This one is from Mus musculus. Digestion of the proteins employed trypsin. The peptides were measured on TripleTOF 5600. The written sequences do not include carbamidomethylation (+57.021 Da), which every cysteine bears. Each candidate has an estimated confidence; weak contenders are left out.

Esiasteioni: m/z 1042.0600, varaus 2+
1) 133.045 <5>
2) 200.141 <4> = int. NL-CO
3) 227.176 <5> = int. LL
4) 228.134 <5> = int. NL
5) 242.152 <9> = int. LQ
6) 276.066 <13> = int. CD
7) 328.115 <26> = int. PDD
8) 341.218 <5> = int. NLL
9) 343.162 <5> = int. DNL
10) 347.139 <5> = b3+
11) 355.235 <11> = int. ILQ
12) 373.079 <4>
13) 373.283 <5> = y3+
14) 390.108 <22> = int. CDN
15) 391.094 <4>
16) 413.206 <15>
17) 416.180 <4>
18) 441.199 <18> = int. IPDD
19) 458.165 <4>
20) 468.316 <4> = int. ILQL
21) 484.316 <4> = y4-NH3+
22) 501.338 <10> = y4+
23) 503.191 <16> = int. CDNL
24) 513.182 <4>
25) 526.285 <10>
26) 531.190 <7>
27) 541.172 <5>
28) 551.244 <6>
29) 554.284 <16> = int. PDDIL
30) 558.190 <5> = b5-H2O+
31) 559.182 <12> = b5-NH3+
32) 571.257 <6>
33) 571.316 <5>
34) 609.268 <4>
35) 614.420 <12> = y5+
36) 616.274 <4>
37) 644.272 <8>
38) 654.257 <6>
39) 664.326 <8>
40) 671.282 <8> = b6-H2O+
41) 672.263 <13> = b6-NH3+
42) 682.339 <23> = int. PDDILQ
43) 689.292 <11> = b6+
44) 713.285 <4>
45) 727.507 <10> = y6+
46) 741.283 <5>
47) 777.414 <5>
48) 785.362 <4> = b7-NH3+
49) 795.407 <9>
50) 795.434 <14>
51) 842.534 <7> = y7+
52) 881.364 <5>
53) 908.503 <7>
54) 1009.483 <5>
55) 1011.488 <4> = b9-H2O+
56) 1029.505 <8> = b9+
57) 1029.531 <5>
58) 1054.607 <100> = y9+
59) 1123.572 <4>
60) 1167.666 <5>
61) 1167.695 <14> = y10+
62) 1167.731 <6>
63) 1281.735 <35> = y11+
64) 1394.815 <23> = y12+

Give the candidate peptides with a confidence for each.
SVCDNLLNIPDDILQLLK (confidence 0.99)